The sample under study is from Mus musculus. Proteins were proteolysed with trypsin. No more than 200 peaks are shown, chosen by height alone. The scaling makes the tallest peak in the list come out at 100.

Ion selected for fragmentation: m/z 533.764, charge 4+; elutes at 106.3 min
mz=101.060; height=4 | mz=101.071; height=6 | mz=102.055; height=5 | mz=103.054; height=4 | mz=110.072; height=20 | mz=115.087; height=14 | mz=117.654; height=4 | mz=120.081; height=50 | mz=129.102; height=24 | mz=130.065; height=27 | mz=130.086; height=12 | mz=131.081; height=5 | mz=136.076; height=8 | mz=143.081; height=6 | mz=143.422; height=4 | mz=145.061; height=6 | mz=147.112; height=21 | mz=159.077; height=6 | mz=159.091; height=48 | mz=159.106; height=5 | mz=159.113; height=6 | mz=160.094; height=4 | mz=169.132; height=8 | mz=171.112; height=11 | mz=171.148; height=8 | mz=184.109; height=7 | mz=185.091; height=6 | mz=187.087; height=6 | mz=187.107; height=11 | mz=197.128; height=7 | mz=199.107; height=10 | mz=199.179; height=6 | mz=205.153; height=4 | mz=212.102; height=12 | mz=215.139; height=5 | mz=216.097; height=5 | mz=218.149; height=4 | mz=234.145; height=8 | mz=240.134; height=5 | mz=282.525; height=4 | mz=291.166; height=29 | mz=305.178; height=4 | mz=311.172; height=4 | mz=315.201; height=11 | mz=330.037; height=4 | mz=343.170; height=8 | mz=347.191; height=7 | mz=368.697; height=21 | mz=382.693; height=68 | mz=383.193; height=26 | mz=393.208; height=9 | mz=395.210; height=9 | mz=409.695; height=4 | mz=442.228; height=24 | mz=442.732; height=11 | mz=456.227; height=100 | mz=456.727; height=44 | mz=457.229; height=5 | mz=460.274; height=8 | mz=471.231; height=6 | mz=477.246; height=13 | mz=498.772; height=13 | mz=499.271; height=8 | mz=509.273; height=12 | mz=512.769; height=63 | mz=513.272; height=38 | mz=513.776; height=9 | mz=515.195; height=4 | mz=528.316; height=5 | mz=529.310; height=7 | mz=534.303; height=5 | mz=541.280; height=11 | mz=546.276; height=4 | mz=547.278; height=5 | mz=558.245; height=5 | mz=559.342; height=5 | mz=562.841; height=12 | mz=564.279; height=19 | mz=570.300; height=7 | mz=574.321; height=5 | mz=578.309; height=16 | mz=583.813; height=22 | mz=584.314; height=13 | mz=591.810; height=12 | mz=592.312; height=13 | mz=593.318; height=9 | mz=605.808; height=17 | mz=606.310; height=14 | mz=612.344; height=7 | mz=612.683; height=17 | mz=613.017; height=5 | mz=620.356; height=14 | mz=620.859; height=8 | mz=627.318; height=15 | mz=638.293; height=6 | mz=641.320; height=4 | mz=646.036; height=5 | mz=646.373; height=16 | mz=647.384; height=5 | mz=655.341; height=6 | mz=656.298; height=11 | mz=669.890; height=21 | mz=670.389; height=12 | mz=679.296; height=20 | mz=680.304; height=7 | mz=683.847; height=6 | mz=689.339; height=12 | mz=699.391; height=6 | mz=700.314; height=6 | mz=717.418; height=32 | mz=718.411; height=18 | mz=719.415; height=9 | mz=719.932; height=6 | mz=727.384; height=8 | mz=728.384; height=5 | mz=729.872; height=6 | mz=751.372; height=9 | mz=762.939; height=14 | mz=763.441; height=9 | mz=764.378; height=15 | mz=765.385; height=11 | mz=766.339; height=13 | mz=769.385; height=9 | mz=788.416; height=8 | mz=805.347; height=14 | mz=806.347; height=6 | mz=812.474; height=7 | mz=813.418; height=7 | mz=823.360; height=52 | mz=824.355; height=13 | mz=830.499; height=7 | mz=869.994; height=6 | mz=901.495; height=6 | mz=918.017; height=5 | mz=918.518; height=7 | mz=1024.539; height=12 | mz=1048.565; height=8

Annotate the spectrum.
[(147.112, "y1"), (234.145, "y2"), (291.166, "y3"), (477.246, "y4"), (564.279, "y5"), (679.296, "y6"), (766.339, "y7"), (823.360, "y8"), (343.170, "b3"), (471.231, "b4"), (570.300, "b5"), (627.318, "b6"), (764.378, "b7"), (382.693, "b7^2"), (456.227, "b8^2"), (1024.539, "b9"), (512.769, "b9^2"), (605.808, "b10^2"), (655.341, "b11^2"), (683.847, "b12^2"), (129.102, "y1-H2O"), (130.086, "y1-NH3"), (546.276, "y5-H2O"), (805.347, "y8-H2O"), (145.061, "int(GS)"), (101.071, "imm(Q)"), (110.072, "imm(H)"), (120.081, "imm(F)"), (159.091, "imm(W)"), (160.094, "imm(W) iso1"), (383.193, "b7^2 iso1"), (456.727, "b8^2 iso1"), (457.229, "b8^2 iso2"), (513.272, "b9^2 iso1"), (513.776, "b9^2 iso2"), (606.310, "b10^2 iso1"), (680.304, "y6 iso1"), (765.385, "b7 iso1"), (806.347, "y8-H2O iso1")]

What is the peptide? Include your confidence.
{"RADQVGHFLWVGSDSWGSK": 0.99}
Probably co-isolated: AALC[Carbamidomethyl]HFIVDELNAK, charge 3, m/z 534.28; its peaks: b2 143.081, y2 218.149, y5 574.321, y7 788.416, y8 901.495, y9 1048.565